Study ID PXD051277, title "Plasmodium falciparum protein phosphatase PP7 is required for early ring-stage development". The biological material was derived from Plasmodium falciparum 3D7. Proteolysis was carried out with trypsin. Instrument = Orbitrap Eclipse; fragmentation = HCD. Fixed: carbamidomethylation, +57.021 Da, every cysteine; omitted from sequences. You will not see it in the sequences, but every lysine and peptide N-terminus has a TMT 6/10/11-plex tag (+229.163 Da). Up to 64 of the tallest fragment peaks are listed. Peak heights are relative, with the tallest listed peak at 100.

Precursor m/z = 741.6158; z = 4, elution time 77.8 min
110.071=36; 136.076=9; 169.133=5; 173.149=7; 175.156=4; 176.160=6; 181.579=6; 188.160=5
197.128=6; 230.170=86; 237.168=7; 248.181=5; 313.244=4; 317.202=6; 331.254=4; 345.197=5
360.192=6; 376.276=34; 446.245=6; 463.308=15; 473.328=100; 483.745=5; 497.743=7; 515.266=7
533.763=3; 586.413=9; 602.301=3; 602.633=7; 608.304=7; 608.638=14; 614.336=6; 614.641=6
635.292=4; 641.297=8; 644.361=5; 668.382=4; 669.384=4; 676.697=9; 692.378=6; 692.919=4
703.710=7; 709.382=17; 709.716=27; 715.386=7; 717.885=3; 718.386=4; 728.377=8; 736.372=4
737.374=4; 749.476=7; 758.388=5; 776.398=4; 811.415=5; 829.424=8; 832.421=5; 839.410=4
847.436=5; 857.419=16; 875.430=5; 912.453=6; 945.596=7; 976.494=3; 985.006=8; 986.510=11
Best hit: SES(ph)VNEHATS(ph)KDDPVYIPK
Chance of being right: 0.55
Alternatives: SES(ph)VNEHAT(ph)SKDDPVYIPK, probability 0.40
The peaks do not settle the modification site.
Species: Plasmodium falciparum | Measured neutral mass: 2962.434 Da
Fragment assignments, assuming the first:
110.071=36 <imm(H)>; 136.076=9 <imm(Y)>; 169.133=5 <int(PV-CO)>; 173.149=7 <?>; 175.156=4 <?>; 176.160=6 <?>; 181.579=6 <?>; 188.160=5 <?>
197.128=6 <int(PV)>; 230.170=86 <tag ion>; 237.168=7 <y2++>; 248.181=5 <?>; 313.244=4 <?>; 317.202=6 <b1>; 331.254=4 <?>; 345.197=5 <?>
360.192=6 <int(PVY)>; 376.276=34 <y1>; 446.245=6 <b2>; 463.308=15 <?>; 473.328=100 <y2>; 483.745=5 <?>; 497.743=7 <b7-H3PO4++>; 515.266=7 <b3-H3PO4>
533.763=3 <?>; 586.413=9 <y3>; 602.301=3 <?>; 602.633=7 <?>; 608.304=7 <?>; 608.638=14 <?>; 614.336=6 <b4-H3PO4>; 614.641=6 <?>
635.292=4 <?>; 641.297=8 <?>; 644.361=5 <?>; 668.382=4 <?>; 669.384=4 <?>; 676.697=9 <?>; 692.378=6 <?>; 692.919=4 <?>
703.710=7 <?>; 709.382=17 <?>; 709.716=27 <?>; 715.386=7 <?>; 717.885=3 <?>; 718.386=4 <?>; 728.377=8 <b5-H3PO4>; 736.372=4 <?>
737.374=4 <?>; 749.476=7 <y4>; 758.388=5 <?>; 776.398=4 <?>; 811.415=5 <?>; 829.424=8 <?>; 832.421=5 <?>; 839.410=4 <?>
847.436=5 <?>; 857.419=16 <b6-H3PO4>; 875.430=5 <?>; 912.453=6 <?>; 945.596=7 <y6>; 976.494=3 <?>; 985.006=8 <?>; 986.510=11 <?>